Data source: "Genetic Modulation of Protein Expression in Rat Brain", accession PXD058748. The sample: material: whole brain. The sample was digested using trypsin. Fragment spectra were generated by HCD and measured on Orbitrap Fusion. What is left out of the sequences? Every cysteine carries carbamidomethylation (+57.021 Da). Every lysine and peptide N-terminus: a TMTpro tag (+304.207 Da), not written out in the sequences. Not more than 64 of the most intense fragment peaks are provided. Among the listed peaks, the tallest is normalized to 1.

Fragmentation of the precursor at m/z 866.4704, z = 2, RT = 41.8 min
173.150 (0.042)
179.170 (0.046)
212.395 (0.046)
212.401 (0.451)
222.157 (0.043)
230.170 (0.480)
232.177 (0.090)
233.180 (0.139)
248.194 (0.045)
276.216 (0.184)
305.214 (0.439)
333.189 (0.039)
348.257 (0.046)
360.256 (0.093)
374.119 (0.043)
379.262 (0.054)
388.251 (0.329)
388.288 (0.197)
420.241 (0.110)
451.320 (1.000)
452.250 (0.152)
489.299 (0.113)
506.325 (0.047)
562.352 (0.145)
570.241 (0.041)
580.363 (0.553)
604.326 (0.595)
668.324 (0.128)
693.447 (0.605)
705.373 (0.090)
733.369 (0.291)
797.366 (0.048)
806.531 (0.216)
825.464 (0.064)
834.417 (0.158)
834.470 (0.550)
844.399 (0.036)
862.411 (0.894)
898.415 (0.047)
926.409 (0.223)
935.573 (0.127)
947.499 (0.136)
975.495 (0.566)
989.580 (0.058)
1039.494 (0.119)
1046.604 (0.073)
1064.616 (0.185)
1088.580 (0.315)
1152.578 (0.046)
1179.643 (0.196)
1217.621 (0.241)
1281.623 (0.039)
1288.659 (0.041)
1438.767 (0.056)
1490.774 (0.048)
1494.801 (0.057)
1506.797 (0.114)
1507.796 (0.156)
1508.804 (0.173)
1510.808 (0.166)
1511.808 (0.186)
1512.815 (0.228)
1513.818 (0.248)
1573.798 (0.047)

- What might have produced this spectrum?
  M[Oxidation]TDEEILEK (prob. 99%)

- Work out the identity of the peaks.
  305.214 (whole tag); 374.119 (DEE internal); 451.320 (y1); 452.250 (b1); 489.299 (b2-CH4SO); 562.352 (y2-H2O); 580.363 (y2); 604.326 (b3-CH4SO); 668.324 (b3); 693.447 (y3); 733.369 (b4-CH4SO); 797.366 (b4); 806.531 (y4); 834.470 (p-CH4SO++); 862.411 (b5-CH4SO); 898.415 (a5); 926.409 (b5); 935.573 (y5); 975.495 (b6-CH4SO); 1039.494 (b6); 1046.604 (y6-H2O); 1064.616 (y6); 1088.580 (b7-CH4SO); 1152.578 (b7); 1179.643 (y7); 1217.621 (b8-CH4SO); 1281.623 (b8)

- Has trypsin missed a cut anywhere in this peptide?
  Zero missed sites.

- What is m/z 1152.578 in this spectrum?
  mz=1152.578; ion=b7; description=the first 7 residues (MTDEEIL), charge 1+